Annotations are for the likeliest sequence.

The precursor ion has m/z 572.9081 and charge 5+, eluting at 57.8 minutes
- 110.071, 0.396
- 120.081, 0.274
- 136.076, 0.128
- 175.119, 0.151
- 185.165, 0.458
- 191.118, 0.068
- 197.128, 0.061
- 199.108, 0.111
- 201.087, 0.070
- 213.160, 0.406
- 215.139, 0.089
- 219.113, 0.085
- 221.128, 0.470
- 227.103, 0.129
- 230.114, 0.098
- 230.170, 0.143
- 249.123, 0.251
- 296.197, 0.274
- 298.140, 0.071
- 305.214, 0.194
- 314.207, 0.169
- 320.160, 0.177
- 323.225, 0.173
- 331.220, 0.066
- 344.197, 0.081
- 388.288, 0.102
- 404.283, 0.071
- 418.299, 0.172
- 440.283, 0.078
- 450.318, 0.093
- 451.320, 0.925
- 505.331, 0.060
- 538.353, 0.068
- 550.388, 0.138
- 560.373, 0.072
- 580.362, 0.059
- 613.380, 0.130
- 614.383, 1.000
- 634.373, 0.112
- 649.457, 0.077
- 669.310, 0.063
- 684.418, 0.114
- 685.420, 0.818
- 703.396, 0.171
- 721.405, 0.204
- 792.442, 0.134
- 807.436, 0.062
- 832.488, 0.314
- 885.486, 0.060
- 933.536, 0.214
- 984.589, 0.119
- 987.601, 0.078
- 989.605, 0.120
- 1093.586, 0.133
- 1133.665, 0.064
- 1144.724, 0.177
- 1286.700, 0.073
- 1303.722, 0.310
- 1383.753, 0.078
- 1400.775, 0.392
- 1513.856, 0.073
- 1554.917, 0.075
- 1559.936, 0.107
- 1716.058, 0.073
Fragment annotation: Imm-H at 110.071; y1 at 175.119; internal-APE at 298.140; tag ion at 305.214; y2 at 331.220; b1 at 418.299; b2 at 505.331; b3 at 634.373; internal-PEAEEL at 669.310; b4-18 at 703.396; b4 at 721.405; b5 at 792.442; y8 at 885.486; y10 at 1093.586; y12-17 at 1286.700; y12 at 1303.722; y13-17 at 1383.753; y13 at 1400.775; y14 at 1513.856
Assignment: (+304.21)-ISESAPEAEELPPIAHGAPITDRR
Probability correct: 0.99
Modifications: a TMTpro tag on the N-terminus
Formula: C118[13C]7H203N33[15N]2O41
Monoisotopic mass: 2859.5051 Da
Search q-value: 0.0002
Protein's organism: Rattus norvegicus

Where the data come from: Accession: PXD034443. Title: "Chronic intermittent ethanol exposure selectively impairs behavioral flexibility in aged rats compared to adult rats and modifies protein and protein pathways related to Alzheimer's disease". The sample under study is from Rattus norvegicus. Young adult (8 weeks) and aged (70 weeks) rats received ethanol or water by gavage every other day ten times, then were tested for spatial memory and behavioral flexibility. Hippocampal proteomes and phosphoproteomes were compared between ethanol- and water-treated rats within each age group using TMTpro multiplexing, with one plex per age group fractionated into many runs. Experimental condition: material: hippocampus; time: young adult (8 weeks old at start); tmt mix: ethanol gavage and water gavage rats; fraction: 14. The digest was prepared with trypsin. Data were collected on Q Exactive HF.